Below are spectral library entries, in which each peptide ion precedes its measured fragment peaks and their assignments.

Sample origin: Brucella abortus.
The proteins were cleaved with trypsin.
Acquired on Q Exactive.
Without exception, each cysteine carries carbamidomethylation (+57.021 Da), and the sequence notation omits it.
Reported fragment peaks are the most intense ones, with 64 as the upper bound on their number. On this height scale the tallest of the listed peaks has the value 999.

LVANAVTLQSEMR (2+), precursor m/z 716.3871
136.076; 71 / 158.092; 56 y1-NH3 / 171.114; 58 internal VA /
175.119; 401 y1 / 181.098; 70 / 183.150; 61 /
185.165; 535 a2 / 186.088; 227 internal AN / 199.110; 61 /
211.145; 42 / 213.160; 410 b2 / 216.099; 237 internal QS /
257.125; 222 internal ANA / 263.139; 150 / 284.198; 43 b3 /
306.159; 133 y2 / 311.172; 50 / 326.172; 134 /
343.198; 114 internal TLQ / 356.194; 56 internal VANA / 398.240; 43 b4 /
424.260; 71 / 426.232; 58 / 452.251; 121 b5-NH3 /
454.230; 200 / 469.279; 71 b5 / 491.299; 51 /
502.298; 59 / 522.235; 149 y4 / 601.784; 411 /
650.290; 247 y5 / 659.330; 44 / 663.419; 60 /
680.357; 51 / 683.832; 58 / 692.833; 56 /
694.351; 43 / 698.836; 139 / 707.844; 270 /
729.427; 124 / 763.378; 238 y6 / 842.410; 75 /
843.423; 172 / 844.423; 186 / 847.391; 46 y7-NH3 /
864.429; 999 y7 / 929.541; 198 / 941.477; 43 /
942.486; 73 / 963.494; 670 y8 / 1030.583; 208 /
1034.534; 332 y9 / 1035.524; 80 / 1074.524; 174 /
1145.610; 175 / 1148.572; 346 y10 / 1175.575; 166 /
1185.543; 44 / 1202.583; 73 y11-NH3 / 1216.648; 194 /
1219.616; 674 y11
Conf.: very high